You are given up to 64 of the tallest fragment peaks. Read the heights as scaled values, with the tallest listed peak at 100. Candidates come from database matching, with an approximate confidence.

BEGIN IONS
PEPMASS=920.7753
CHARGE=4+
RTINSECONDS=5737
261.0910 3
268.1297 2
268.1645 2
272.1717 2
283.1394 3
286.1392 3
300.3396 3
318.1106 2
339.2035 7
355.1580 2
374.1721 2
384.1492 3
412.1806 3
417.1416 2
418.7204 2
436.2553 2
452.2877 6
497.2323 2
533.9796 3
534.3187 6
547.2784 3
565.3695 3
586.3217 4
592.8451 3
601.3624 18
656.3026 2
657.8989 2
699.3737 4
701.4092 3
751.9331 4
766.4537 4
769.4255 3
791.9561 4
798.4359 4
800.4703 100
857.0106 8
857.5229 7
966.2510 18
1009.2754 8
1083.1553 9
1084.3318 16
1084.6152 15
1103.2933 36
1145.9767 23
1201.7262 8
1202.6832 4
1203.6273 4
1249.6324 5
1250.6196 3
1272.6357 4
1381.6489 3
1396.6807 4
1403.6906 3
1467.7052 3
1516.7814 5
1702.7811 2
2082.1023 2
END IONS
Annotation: 272.17 y2, 766.45 y7, 1201.73 y11, 601.36 y11++, 657.90 y12++, 701.41 y13++, 751.93 y14++, 800.47 y15++, 533.98 y15+++, 857.01 y16++, 1145.98 y31+++, 374.17 b3, 656.30 b6, 1516.78 b13, 592.85 y11-NH3++, 791.96 y15-NH3++, 261.09 int ME, 268.13 int PTS-H2O, 283.14 int GPQ, 286.14 int PTS, 318.11 int MEG, 339.20 int PLQ, 355.16 int PQE, 412.18 int EGPQ, 436.26 int LPPQ, 452.29 int PLQL, 565.37 int PLQLI
Leading candidate: IMEGPQEYLLSRVPLQLIPTSLPPQIPAGLRPR (confidence 90%)
PTMs: none
Calculated monoisotopic mass: 3679.0647 Da
Mass error: +2.0 ppm
Matched intensity: 55%
Backbone bonds with an ion: 12 of 32
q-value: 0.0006
Protein match: DNA-directed RNA polymerase I subunit RPA34 (Polr1g, Q76KJ5)
Organism: Mus musculus
Measured neutral mass: 3679.072 Da
Order not shown by the fragments: I1-M2, G4-Q6, E7-V13, P14-L17, P23-I26, P27-R31, P32-R33

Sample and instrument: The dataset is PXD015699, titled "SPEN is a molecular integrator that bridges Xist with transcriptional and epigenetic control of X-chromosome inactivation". Species sampled: Mus musculus. Protein digestion was performed with trypsin. The mass spectrometer used was Q Exactive HF-X, with HCD as the fragmentation method.